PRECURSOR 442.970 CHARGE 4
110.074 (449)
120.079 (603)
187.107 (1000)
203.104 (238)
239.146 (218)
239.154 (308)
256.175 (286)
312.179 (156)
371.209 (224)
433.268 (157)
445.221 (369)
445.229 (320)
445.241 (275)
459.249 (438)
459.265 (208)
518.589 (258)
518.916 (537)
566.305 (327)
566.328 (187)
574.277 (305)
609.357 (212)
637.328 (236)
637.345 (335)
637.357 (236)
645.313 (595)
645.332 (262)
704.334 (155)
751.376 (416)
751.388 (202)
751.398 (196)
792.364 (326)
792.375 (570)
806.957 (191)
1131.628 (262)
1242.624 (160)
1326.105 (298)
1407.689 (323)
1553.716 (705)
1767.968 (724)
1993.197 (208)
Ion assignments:
  312.18 y2
  459.25 y3
  574.28 y4
  645.31 y5
  792.38 y6
  445.22 y7^2+
  256.18 b2
  566.31 b4
  637.35 b5
  751.39 b6
  239.15 b2-NH3
  120.08 b2-NH3^2+
  110.07 imm(H)
Shortlist:
1. VRYFANEPFADFHR | firm
PTMs: none
Elemental formula: C83H113N23O21
Calculated monoisotopic mass: 1767.8481 Da
Matched intensity: 37%
Bonds covered: 10 of 13
Taxon: Homo sapiens
Residues the ladder does not order: V1-R2, Y3-F4, H13-R14

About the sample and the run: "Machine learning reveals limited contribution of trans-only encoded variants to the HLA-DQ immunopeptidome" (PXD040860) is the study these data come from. Origin (species): Homo sapiens. The sample: run type: fraction series; strain: IHW09004; material: HLA-homozygous B lymphoblastoid cells; medium: RPMI with 15% fetal bovine serum and sodium pyruvate; extract: HLA-DQ-bound peptides (SPVL3 antibody affinity eluate); fraction: RP-HPLC fraction 21. Data were acquired on peptides that had not been treated with a protease. The experiment used TripleTOF 5600 as its mass spectrometer.